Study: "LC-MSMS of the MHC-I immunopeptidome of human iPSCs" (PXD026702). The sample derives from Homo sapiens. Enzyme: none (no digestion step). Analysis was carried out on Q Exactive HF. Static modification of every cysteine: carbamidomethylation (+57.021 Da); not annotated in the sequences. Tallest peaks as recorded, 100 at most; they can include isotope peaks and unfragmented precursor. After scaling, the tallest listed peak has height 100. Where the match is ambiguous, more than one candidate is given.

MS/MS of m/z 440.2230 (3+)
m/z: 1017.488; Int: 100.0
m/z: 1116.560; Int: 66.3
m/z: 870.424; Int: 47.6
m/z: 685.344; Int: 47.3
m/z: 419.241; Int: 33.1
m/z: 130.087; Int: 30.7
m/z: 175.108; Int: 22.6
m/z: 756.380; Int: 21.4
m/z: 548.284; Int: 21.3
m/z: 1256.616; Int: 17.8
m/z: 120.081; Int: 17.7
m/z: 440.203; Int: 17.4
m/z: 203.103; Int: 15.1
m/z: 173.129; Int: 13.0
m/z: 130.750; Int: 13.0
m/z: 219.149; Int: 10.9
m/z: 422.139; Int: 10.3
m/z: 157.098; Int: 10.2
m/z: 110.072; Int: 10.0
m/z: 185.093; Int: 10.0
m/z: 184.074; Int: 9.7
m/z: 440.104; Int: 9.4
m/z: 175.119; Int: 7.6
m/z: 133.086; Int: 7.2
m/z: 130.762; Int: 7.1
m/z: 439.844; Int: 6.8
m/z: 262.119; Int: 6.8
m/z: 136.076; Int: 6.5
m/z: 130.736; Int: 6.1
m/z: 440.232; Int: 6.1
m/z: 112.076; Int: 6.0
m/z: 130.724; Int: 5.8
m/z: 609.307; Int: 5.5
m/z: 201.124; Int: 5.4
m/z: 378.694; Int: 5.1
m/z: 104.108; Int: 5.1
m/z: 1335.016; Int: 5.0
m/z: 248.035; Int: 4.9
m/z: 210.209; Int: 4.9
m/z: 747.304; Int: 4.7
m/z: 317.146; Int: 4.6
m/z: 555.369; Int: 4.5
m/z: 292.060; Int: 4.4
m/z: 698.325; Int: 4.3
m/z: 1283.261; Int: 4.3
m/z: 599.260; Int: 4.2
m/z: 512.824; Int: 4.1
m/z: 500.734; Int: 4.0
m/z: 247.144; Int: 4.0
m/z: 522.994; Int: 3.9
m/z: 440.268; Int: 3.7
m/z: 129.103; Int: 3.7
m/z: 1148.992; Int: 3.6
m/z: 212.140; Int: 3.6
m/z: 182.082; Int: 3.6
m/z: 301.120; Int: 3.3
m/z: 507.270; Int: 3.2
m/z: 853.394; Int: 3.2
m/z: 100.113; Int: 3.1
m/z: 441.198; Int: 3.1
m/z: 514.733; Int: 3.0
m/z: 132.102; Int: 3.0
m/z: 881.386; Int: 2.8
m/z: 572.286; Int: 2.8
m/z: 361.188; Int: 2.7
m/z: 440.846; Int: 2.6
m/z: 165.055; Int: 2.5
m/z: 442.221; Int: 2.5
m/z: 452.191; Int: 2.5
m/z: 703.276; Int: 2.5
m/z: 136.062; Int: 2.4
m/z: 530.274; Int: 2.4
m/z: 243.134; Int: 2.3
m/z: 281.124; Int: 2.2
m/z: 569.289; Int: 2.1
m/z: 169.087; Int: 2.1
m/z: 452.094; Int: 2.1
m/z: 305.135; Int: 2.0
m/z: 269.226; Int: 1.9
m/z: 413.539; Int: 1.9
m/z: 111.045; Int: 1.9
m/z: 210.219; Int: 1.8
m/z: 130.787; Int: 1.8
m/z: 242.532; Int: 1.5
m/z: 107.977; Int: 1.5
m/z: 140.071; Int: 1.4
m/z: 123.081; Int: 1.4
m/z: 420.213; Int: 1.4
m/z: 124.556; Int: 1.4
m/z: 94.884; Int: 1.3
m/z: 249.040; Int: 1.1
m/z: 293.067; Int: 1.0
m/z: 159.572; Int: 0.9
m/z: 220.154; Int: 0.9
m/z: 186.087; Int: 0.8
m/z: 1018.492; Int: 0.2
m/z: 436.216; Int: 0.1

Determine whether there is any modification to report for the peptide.
No modification to report.

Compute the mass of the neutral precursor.
By the relation M = (m/z − 1.00728) × 3, M is 1317.647 Da.

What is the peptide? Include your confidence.
TTVFNAHEPFR (prob. 0.99)

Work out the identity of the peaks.
110.07 (Imm-H), 120.08 (Imm-F), 173.13 (TV-CO internal), 175.11 (a2), 175.12 (y1), 185.09 (b2-H2O), 186.09 (NA internal), 201.12 (TV internal), 203.10 (b2), 219.15 (VF-CO internal), 220.15 (VF-CO internal isotope), 247.14 (VF internal), 262.12 (FN internal), 361.19 (VFN internal), 378.69 (y6++), 419.24 (y3), 452.19 (NAHE internal), 500.73 (y8-NH3++), 530.27 (y4-H2O), 548.28 (y4), 609.31 (y10++), 685.34 (y5), 756.38 (y6), 853.39 (y7-NH3), 870.42 (y7), 1017.49 (y8), 1018.49 (y8 isotope), 1116.56 (y9)

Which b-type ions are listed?
b2.

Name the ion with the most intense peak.
The peak at m/z 1017.488 comes from y8, that is, the last 8 residues (FNAHEPFR), charge 1+.

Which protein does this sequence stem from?
E3 ubiquitin-protein ligase RNF5 (RNF5, Q99942), residues 135 to 145.

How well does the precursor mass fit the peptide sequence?
The mass error is +0.4 ppm, as the calculated m/z is 440.2228.